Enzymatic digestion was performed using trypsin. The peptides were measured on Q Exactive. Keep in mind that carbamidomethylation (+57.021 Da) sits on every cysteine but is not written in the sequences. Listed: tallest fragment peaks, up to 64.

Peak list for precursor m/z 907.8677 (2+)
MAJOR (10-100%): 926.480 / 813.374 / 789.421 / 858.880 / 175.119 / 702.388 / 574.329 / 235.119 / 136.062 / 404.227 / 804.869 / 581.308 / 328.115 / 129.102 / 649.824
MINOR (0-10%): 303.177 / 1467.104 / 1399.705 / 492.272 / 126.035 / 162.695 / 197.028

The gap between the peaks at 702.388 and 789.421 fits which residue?
It works out to 87.033, which fits serine (S) (residue mass 87.032).

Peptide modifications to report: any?
Yes, modified as follows: cyclisation to pyroglutamate on the N-terminus and phosphorylation on S5.

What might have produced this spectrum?
[-17.0265]-QESCS[+79.9663]PHHSQGLTQR (confidence 95%)

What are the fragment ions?
  175.12 y(1)
  303.18 y(2)
  404.23 y(3)
  574.33 y(5)
  702.39 y(6)
  789.42 y(7)
  926.48 y(8)
  328.12 b(3)
  858.88 parent-H3PO4^2
  235.12 int. PH